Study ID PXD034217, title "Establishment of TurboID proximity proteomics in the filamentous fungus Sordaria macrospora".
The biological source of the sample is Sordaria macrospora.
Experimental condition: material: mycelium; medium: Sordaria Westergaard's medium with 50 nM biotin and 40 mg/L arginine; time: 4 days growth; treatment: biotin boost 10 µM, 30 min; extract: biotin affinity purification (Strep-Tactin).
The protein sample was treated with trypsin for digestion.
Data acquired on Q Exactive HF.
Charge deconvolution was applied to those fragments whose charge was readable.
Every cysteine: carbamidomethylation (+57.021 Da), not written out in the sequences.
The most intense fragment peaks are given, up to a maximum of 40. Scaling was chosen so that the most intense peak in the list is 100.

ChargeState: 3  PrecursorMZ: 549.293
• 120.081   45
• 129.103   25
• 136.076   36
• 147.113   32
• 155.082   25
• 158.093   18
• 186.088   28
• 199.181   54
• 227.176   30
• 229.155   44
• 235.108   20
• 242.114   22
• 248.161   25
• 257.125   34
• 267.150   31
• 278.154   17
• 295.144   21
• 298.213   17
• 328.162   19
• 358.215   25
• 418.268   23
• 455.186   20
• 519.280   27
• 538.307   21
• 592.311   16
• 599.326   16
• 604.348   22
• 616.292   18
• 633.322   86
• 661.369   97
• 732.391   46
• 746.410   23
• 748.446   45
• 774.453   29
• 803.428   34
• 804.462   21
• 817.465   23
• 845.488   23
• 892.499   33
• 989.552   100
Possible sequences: {"NAAASEIPGSPIFIMK": "99%"}
PTMs: none; Chemical formula: C74H120N18O22S; Theoretical neutral mass: 1644.8545 Da; Intensity explained: 38%; Bonds covered: 9 of 15; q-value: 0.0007; Organism: Sordaria macrospora; Observed mass: 1644.857 Da
Fragment matches:
989.55  y9
120.08  immonium F
748.45  y6
257.13  b3
892.50  y8
147.11  y1
186.09  b2
358.22  PIF internal
129.10  y1-H2O
817.47  y7-H2O
242.11  PGS internal
538.31  y4
328.16  b4
158.09  a2
278.15  y2